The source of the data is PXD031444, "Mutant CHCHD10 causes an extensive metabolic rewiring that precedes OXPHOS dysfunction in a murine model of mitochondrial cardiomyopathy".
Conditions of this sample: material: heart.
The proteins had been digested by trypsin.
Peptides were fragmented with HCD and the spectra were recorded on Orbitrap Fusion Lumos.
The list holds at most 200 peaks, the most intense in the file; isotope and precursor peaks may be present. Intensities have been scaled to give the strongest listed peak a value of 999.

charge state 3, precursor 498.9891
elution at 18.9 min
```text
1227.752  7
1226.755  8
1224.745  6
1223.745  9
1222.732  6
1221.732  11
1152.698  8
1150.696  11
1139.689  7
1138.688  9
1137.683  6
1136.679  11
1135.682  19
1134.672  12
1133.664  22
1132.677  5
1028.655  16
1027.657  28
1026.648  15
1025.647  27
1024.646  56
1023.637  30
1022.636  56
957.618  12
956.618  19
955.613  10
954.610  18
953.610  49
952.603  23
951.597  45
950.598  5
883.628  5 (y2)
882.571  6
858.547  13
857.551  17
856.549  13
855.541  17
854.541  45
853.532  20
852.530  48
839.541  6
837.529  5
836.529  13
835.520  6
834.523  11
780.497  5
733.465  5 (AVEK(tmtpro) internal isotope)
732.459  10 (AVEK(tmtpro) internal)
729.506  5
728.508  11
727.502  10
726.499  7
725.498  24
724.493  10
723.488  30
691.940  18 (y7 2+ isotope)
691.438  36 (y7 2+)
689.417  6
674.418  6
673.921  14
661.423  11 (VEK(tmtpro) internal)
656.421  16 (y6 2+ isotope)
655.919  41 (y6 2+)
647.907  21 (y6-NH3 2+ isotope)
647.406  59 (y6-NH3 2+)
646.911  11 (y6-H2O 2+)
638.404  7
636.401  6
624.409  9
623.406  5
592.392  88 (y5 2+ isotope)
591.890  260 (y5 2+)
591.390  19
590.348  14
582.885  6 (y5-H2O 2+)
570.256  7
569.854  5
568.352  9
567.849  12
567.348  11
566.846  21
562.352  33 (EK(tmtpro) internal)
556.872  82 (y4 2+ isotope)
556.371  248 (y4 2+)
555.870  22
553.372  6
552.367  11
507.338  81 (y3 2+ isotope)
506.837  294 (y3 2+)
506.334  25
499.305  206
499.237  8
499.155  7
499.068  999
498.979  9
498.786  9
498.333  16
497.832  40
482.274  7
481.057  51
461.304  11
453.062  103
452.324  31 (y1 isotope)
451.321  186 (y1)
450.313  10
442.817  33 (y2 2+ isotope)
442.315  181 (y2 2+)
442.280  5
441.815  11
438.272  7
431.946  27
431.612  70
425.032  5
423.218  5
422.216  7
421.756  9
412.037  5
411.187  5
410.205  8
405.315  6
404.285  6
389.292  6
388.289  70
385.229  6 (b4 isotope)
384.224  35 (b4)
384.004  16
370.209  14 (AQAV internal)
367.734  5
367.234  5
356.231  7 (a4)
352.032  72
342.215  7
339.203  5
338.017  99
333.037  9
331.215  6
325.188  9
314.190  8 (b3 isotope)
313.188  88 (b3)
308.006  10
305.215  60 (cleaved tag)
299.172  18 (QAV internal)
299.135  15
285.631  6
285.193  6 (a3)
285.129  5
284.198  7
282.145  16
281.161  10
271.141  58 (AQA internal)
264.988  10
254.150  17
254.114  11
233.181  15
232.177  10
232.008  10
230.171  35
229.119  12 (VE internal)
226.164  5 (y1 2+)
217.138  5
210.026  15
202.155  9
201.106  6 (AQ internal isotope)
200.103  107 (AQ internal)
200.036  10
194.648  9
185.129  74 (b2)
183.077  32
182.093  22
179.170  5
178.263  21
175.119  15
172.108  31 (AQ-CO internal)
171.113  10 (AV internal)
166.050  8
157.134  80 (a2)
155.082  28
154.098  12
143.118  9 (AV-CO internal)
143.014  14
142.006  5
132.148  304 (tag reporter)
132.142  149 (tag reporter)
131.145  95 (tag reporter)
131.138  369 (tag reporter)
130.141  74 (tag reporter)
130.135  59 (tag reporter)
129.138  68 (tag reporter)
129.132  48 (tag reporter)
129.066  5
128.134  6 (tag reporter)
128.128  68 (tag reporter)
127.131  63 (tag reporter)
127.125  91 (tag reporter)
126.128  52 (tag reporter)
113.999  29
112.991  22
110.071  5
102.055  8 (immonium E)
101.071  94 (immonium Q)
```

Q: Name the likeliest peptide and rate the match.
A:
  IAQAVEK(tmtpro)K(tmtpro)	very high